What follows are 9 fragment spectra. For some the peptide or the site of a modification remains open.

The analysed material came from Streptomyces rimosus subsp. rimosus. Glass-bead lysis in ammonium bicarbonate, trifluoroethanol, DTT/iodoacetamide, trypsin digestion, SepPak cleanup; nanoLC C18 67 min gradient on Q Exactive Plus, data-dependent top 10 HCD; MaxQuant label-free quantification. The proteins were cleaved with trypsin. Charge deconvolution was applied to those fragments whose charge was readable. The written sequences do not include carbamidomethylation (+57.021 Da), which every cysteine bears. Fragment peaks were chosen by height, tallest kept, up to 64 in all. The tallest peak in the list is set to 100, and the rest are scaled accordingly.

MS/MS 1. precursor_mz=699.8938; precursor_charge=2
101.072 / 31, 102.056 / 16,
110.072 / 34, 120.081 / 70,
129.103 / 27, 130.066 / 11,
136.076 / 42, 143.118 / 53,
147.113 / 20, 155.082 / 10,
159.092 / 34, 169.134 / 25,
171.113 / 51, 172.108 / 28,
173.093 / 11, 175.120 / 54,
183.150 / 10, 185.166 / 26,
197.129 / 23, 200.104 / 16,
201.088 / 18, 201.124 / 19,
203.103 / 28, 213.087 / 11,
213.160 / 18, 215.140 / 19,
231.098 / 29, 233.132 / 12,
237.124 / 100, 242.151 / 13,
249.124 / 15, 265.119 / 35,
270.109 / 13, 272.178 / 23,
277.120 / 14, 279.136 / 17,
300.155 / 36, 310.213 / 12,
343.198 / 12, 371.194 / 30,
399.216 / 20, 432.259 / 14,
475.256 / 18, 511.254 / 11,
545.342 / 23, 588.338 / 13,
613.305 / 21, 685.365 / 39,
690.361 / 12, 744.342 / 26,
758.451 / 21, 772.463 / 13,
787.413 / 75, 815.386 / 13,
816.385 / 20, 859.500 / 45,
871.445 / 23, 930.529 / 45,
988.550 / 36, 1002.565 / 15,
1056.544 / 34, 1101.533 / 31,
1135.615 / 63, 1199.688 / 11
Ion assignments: nothing assigned
Best candidate: not identified

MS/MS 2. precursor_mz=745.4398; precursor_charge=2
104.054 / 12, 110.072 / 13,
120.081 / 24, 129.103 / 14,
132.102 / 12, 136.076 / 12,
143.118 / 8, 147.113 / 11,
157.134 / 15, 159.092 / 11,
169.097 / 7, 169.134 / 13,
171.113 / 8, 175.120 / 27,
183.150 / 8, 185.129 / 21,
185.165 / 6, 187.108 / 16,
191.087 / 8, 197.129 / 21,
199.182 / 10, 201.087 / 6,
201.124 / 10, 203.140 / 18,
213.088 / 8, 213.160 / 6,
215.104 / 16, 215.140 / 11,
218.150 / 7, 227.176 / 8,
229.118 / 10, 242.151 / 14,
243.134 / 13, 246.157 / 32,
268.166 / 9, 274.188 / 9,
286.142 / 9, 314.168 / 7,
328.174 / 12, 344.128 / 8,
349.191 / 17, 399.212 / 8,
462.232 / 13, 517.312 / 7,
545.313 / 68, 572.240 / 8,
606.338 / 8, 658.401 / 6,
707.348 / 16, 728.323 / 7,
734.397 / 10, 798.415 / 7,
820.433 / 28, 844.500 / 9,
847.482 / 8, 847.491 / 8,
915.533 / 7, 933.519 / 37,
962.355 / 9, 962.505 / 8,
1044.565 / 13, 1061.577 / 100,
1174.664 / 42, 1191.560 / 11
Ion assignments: nothing assigned
Best candidate: no reliable match

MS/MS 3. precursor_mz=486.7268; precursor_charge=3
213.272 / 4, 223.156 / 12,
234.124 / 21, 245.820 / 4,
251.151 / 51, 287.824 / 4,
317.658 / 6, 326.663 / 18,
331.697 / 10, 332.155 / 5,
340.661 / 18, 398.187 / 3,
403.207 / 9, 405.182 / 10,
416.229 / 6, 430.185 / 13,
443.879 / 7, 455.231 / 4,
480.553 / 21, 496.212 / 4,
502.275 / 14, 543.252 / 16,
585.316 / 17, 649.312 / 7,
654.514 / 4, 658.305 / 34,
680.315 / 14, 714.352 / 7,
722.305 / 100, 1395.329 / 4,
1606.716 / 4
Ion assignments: nothing assigned
Best candidate: no confident match

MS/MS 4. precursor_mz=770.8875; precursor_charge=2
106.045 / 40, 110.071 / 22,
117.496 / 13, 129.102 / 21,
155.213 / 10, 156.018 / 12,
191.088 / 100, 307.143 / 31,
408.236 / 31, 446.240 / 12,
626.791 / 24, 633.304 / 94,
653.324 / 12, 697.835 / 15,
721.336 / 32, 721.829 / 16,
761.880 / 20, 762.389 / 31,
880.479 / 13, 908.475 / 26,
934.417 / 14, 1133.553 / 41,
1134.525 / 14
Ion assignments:
307.143,y2 +CK
633.304,y6
1133.553,y10
408.236,b4
908.475,b8
697.835,b13^2
129.102,y1-H2O
880.479,a8
761.880,p-H2O^2
110.071,immonium H
Best candidate: KAAHTVYHPAGTCK 90%
Matched intensity: 49%

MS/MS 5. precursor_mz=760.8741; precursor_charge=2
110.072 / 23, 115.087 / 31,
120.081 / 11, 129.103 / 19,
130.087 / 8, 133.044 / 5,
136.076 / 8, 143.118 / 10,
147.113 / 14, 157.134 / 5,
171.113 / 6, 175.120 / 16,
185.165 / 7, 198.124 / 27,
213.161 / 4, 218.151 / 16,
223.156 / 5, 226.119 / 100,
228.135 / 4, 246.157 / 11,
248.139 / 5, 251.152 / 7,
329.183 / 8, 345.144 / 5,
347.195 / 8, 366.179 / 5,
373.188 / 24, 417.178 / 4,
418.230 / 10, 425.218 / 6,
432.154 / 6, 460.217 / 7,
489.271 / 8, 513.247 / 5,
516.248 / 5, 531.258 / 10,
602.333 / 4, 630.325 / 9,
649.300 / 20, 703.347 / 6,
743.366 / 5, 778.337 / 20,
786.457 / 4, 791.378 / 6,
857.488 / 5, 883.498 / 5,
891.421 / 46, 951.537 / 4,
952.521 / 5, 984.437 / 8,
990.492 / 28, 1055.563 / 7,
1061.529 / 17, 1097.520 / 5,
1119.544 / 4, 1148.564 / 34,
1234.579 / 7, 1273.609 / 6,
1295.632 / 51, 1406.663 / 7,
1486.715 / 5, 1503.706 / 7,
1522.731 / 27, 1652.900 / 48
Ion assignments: nothing assigned
Best candidate: no confident match

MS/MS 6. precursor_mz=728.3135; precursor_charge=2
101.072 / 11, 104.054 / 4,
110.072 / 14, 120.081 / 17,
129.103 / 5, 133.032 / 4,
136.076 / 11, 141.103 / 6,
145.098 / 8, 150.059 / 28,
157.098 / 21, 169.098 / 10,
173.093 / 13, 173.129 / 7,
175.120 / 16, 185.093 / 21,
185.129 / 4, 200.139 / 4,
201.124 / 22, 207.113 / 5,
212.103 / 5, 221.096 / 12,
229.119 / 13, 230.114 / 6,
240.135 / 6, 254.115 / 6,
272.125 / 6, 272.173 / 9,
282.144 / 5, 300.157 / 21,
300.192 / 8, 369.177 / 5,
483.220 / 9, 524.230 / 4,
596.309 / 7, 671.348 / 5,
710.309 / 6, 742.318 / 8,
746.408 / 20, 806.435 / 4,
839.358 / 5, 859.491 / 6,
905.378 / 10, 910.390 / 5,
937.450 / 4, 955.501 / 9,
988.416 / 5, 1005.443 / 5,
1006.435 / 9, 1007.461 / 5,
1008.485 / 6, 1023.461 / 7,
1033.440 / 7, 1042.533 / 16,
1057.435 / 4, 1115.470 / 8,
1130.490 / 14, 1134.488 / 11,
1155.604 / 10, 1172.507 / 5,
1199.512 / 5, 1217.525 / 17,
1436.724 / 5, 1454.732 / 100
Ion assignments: nothing assigned
Best candidate: unidentified

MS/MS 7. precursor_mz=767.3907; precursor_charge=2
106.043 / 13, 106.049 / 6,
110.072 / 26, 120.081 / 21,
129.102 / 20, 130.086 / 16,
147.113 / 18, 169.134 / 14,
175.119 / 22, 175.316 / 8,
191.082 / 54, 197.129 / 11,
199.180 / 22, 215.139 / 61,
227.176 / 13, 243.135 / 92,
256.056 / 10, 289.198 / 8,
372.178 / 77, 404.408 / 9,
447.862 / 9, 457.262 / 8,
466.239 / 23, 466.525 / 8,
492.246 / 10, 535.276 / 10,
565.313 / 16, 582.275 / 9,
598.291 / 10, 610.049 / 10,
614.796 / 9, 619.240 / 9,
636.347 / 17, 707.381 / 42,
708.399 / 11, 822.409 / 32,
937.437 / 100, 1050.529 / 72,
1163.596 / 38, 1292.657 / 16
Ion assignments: nothing assigned
Best candidate: unidentified

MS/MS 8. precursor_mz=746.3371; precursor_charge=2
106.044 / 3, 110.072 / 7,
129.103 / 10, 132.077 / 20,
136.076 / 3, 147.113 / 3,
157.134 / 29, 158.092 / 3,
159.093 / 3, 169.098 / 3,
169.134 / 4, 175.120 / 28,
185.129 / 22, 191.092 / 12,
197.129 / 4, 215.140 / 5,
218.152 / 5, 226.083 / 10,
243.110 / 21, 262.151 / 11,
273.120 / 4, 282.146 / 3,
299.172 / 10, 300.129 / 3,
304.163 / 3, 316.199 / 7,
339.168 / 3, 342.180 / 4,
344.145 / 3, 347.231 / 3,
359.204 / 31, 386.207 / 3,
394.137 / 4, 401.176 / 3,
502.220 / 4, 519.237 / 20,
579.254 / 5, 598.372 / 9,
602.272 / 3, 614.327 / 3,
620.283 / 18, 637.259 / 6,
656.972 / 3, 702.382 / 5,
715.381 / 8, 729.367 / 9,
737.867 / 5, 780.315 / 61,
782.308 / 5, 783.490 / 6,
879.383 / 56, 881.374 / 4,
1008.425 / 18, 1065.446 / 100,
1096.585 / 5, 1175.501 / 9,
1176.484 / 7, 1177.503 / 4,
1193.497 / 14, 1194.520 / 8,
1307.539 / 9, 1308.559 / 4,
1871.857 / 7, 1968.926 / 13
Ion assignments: nothing assigned
Best candidate: none found

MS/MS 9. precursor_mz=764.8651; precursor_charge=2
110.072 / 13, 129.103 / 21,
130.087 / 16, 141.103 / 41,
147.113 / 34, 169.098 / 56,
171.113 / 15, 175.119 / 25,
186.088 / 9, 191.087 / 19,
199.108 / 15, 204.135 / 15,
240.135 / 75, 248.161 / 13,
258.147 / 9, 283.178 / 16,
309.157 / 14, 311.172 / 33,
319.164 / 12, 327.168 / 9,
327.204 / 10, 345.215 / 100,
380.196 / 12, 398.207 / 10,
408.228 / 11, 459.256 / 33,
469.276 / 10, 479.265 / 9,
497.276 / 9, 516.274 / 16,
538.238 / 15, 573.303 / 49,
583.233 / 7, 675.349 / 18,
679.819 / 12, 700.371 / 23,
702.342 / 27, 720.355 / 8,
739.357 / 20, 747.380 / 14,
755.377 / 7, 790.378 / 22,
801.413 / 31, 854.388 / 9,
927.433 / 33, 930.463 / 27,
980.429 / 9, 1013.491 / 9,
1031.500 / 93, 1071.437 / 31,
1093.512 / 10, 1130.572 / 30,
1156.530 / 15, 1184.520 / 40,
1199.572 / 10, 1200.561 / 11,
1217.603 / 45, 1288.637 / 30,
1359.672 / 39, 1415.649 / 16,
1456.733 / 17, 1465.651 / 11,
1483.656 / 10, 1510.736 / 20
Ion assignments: nothing assigned
Best candidate: none found